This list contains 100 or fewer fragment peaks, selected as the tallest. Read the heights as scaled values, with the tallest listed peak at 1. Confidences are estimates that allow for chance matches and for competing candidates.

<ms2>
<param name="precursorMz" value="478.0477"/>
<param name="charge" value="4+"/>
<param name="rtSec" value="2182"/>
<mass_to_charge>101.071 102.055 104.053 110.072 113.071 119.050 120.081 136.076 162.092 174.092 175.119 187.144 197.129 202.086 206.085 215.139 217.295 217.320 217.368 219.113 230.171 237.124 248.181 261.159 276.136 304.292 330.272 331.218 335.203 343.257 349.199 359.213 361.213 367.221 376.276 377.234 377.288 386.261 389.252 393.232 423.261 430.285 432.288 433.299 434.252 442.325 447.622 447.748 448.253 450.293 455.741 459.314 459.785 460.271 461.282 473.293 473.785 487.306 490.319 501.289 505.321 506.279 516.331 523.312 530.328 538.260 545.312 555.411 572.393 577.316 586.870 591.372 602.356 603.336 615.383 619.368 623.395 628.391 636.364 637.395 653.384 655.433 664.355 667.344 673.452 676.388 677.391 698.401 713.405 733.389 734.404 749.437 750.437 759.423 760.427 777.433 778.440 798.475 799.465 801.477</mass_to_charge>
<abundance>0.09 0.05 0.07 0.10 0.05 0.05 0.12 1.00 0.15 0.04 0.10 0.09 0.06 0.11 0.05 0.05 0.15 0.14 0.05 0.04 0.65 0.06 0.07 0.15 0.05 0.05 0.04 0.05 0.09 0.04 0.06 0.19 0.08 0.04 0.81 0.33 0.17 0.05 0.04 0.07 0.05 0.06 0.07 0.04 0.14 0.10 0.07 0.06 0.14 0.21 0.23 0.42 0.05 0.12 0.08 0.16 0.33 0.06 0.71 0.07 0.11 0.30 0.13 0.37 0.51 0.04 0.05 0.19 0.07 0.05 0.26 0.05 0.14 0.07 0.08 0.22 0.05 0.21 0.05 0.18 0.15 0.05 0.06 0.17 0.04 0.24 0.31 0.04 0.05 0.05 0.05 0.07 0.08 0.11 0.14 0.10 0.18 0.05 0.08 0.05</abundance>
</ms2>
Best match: [+229.1629]-EK[+229.1629]ETLITIM[+15.9949]K[+229.1629]
Match probability: 99%
Modifications: a TMT 6/10/11-plex tag on the N-terminus, a TMT 6/10/11-plex tag on K2, oxidation on M9 and a TMT 6/10/11-plex tag on K10
Molecular formula: C77[13C]12H156N15[15N]3O24S
Precursor mass error: +2.2 ppm
Share of listed intensity explained: 31%
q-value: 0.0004
Source protein: Secretogranin-3 (Scg3, P47868)
Location: 298-307
Protein's organism: Rattus norvegicus
Measured neutral mass: 1908.162 Da
Order not shown by the fragments: K2-E3
Matched peaks:
102.055 immonium E
104.053 immonium M
230.171 tag ion
331.218 a1+
359.213 b1+
376.276 y1+
423.261 b3++
459.314 y2-CH4SO+
473.785 b4++
523.312 y2+
530.328 b5++
586.870 b6++
619.368 y3-NH3+
628.391 b7-H2O++
637.395 b7++

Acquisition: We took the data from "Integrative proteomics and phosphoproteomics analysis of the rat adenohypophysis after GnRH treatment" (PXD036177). The sample was prepared from Rattus norvegicus. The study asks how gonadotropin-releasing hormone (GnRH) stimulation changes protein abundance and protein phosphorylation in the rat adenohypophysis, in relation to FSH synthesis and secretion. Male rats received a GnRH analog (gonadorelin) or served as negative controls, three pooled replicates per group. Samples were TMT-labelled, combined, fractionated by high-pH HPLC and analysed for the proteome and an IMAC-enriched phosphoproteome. Sample conditions: material: adenohypophysis; multiplexed conditions: negative control and GnRH (gonadorelin) treated. Digestion was done with trypsin. Mass spectrometer Q Exactive HF, fragmentation HCD.